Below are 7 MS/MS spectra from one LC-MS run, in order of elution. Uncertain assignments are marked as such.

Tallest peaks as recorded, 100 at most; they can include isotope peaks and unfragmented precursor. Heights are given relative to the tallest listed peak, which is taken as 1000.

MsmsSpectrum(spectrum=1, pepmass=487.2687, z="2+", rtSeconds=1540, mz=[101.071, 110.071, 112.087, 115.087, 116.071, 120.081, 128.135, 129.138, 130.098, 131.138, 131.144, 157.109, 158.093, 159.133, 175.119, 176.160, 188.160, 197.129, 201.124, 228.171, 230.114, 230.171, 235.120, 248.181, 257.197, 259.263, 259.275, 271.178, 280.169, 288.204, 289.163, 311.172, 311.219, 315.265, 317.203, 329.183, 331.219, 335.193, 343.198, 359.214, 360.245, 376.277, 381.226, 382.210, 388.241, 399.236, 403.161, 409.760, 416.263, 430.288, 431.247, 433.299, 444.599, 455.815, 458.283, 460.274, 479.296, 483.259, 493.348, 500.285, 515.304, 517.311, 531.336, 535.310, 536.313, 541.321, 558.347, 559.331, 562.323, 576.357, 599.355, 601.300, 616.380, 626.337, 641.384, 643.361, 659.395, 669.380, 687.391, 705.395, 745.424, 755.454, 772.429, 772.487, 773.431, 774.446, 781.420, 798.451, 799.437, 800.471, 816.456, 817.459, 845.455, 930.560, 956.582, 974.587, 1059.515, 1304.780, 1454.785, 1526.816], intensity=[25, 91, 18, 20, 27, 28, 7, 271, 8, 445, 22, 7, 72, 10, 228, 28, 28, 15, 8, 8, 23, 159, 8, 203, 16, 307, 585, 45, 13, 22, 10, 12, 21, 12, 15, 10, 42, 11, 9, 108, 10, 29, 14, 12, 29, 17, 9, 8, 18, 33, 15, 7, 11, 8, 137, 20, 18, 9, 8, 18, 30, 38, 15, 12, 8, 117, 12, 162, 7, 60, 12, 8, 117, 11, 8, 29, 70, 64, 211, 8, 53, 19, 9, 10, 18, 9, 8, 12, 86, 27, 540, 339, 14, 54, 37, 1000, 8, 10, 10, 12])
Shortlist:
1. (+42.01)-MDIRQLR (45%)
Peak labels: 131.138 (reporter ion) | 129.138 (reporter ion) | 175.119 (y1) | 158.093 (y1-17) | 271.178 (y2-17) | 800.471 (y6) | 101.071 (immonium Q) | 288.204 (y2) | 131.144 (reporter ion) | 112.087 (immonium R-17) | 416.263 (y3) | 399.236 (y3-17) | 128.135 (reporter ion) | 157.109 (y1-18)

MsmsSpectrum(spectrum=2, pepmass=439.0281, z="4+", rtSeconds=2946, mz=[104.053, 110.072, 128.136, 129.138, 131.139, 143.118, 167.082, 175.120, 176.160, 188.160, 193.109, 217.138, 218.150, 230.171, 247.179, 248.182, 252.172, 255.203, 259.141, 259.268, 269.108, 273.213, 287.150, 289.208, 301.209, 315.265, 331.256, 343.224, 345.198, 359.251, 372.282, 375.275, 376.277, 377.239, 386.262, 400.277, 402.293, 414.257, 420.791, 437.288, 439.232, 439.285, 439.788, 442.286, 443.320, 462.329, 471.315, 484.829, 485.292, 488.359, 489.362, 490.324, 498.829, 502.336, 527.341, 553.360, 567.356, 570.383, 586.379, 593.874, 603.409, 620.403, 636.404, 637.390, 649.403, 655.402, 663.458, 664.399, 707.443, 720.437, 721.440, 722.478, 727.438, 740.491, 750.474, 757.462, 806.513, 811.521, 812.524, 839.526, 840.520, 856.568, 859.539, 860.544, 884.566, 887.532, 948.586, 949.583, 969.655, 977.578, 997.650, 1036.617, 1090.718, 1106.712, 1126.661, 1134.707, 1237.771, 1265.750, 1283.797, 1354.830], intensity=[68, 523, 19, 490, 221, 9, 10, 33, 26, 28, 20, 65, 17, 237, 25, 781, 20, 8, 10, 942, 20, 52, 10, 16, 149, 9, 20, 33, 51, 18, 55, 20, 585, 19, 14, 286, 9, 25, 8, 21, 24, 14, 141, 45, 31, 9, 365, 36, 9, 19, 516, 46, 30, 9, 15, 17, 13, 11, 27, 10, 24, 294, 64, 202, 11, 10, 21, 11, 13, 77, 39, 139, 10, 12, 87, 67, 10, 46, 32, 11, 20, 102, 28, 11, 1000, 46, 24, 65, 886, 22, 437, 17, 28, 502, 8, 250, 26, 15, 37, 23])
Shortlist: unidentified

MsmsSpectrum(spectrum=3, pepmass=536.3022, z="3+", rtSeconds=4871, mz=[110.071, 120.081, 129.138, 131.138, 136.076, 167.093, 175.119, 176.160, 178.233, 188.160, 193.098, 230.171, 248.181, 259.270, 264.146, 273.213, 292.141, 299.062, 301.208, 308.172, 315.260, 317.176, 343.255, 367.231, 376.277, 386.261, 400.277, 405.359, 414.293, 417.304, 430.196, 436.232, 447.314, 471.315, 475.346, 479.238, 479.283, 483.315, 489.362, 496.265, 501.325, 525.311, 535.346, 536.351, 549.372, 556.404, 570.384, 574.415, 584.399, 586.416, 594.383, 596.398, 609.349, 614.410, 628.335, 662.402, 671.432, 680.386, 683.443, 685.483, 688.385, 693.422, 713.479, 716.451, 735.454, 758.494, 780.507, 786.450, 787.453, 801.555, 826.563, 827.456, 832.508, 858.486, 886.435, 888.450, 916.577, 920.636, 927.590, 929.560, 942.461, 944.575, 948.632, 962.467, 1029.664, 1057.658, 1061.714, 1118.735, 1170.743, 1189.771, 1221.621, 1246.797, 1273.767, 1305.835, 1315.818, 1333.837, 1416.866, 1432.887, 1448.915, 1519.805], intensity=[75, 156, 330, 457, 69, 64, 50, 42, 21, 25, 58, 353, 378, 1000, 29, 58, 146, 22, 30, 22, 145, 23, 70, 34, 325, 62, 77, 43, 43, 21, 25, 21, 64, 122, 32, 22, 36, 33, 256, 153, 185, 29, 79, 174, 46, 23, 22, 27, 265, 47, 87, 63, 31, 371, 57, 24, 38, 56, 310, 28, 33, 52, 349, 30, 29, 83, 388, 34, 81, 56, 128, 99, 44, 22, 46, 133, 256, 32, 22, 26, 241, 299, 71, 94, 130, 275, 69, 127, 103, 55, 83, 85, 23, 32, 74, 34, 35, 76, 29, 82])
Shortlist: no reliable match

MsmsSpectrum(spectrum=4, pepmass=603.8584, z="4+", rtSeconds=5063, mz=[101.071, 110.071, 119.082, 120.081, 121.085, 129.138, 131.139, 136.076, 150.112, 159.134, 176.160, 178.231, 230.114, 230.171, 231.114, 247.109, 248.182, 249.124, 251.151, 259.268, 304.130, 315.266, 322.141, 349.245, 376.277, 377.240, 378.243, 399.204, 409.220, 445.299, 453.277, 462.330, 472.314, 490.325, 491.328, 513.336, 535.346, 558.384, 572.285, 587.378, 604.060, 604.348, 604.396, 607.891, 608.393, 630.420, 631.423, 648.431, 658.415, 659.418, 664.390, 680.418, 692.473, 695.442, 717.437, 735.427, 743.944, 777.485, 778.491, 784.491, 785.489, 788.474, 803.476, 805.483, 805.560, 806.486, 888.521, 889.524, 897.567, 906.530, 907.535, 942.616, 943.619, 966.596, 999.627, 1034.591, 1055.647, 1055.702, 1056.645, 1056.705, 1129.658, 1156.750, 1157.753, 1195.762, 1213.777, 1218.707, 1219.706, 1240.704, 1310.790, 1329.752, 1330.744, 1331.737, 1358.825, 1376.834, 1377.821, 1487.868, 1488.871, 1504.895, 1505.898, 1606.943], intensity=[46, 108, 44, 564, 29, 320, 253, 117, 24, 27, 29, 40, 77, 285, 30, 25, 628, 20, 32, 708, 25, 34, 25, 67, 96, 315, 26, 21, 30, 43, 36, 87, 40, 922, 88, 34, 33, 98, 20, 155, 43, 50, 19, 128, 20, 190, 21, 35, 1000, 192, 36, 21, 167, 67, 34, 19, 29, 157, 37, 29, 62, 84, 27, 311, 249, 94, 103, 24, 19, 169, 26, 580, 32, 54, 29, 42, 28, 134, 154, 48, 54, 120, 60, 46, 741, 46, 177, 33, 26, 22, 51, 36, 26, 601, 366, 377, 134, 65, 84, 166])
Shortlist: not identified

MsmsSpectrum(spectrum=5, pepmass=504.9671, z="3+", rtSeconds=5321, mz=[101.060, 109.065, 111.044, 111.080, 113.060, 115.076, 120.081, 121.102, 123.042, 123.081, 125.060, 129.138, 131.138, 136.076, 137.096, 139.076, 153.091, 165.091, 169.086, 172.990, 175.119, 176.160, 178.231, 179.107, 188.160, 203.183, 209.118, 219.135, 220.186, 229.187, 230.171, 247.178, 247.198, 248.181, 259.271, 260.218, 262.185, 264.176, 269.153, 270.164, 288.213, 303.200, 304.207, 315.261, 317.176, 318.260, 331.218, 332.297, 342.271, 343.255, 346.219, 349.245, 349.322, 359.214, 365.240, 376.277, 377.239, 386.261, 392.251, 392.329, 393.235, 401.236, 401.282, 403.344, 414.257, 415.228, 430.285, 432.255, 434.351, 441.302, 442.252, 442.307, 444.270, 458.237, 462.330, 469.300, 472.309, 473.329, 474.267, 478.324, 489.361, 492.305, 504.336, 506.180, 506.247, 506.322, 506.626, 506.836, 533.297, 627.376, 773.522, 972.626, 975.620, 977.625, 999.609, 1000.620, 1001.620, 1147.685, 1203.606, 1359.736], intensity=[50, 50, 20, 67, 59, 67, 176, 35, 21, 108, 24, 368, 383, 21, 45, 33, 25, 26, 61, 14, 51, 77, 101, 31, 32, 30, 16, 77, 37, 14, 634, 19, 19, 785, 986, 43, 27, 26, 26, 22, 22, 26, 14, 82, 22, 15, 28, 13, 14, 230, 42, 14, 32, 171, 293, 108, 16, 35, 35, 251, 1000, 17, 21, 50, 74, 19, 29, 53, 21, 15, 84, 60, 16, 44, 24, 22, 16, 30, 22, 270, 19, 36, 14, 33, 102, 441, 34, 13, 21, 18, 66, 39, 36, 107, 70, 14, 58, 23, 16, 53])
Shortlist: not identified

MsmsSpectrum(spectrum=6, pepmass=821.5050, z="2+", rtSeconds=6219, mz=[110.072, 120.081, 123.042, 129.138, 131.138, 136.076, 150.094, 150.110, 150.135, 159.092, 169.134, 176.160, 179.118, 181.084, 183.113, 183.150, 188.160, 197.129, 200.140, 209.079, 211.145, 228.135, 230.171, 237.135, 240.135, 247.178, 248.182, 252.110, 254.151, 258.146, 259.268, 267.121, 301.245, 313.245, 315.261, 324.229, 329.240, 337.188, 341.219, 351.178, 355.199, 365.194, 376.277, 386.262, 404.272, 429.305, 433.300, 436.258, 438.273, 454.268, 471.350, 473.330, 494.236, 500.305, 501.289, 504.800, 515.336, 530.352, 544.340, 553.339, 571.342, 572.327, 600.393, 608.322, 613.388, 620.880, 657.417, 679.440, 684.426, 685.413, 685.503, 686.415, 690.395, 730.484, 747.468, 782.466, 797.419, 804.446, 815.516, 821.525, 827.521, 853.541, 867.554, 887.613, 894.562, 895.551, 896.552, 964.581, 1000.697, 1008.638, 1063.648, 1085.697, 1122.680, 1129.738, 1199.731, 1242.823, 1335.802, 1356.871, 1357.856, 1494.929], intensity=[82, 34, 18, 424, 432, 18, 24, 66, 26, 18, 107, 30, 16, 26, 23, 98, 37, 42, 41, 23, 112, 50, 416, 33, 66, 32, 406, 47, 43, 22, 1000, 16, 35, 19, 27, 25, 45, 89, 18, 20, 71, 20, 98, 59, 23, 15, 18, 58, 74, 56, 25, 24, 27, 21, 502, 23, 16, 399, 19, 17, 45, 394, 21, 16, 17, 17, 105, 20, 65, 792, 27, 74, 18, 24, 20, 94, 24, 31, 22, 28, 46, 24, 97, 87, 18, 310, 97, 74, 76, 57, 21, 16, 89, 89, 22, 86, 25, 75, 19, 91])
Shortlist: unidentified

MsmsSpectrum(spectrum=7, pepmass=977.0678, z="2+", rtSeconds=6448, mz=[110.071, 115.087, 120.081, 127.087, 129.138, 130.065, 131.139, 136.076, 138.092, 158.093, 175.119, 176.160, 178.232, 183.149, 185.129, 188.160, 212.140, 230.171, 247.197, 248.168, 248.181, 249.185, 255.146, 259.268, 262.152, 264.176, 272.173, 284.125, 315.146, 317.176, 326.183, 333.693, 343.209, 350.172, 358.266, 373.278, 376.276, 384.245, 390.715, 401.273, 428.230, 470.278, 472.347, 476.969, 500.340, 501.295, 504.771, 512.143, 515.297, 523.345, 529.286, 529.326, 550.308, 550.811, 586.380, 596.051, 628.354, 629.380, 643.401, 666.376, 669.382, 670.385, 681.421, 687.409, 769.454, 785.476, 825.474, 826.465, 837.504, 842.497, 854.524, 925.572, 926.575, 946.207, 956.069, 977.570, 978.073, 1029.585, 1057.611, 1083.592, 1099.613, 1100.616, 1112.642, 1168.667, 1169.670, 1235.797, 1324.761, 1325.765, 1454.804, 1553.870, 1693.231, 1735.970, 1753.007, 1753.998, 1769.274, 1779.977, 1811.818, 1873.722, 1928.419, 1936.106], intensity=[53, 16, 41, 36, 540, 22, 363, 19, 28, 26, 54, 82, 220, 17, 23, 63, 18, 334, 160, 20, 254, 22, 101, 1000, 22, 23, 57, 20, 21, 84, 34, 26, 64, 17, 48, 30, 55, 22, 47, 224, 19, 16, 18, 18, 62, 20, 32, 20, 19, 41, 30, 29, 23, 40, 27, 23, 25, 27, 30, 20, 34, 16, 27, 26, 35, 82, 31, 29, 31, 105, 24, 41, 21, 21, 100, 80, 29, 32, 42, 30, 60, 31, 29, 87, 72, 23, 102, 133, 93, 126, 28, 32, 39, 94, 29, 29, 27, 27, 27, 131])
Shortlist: no confident match

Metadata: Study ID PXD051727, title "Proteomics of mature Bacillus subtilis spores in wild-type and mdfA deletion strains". The biological material was derived from Bacillus subtilis PY79. The sample: strain: PY79; material: mature spores; extract: high pH reversed-phase peptide fraction; fraction: 8. Enzyme: trypsin. Mass spectrometer used: Orbitrap Fusion.